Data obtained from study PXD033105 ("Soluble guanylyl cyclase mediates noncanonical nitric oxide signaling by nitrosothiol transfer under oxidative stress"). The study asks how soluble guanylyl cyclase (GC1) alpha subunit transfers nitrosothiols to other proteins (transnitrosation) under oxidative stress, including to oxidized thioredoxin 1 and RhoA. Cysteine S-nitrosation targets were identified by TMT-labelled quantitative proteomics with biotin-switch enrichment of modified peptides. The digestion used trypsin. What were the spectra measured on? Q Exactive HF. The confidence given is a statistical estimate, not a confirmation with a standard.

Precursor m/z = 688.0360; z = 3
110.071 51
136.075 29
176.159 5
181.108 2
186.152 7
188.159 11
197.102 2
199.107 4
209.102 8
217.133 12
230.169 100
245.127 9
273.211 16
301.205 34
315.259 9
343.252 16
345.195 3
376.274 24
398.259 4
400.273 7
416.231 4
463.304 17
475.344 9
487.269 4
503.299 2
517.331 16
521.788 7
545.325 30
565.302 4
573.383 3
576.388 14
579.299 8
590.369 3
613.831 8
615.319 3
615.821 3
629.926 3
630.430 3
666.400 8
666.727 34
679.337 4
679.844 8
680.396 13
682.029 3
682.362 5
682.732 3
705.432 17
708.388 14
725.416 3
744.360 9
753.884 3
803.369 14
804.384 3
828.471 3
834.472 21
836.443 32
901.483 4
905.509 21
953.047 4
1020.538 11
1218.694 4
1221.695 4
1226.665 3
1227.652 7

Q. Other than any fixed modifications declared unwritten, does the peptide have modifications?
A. Yes, the peptide is modified: a TMT 6/10/11-plex tag on the N-terminus and a TMT 6/10/11-plex tag on K14.

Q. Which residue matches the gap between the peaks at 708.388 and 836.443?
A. The spacing of 128.055 matches glutamine (Q), whose residue mass is 128.059.

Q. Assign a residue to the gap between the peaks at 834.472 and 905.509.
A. The peaks are 71.037 apart, matching alanine (A) with residue mass 71.037.

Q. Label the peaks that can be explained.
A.
m/z 230.169: intact tag
m/z 110.071: imm H
m/z 301.205: b1
m/z 836.443: b5
m/z 545.325: b3
m/z 136.075: imm Y
m/z 376.274: y1
m/z 905.509: y6
m/z 834.472: y5
m/z 463.304: y2
m/z 705.432: y4
m/z 517.331: a3
m/z 273.211: a1
m/z 576.388: y3
m/z 708.388: b4
m/z 680.396: a4
m/z 217.133: PF-28 internal
m/z 1020.538: b7
m/z 245.127: PF internal
m/z 209.102: HA internal
m/z 613.831: y9^2
m/z 579.299: b8^2
m/z 521.788: y7^2
m/z 682.362: p-17^3
m/z 679.337: b10^2
m/z 565.302: y8^2
m/z 398.259: b2
m/z 682.029: p-18^3
m/z 181.108: HA-28 internal

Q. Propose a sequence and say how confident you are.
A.
1. [+229.1629]-APFYQPSHAEELSK[+229.1629]	0.99

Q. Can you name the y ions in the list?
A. y1, y2, y3, y4, y5, y6, y7, y8 and y9.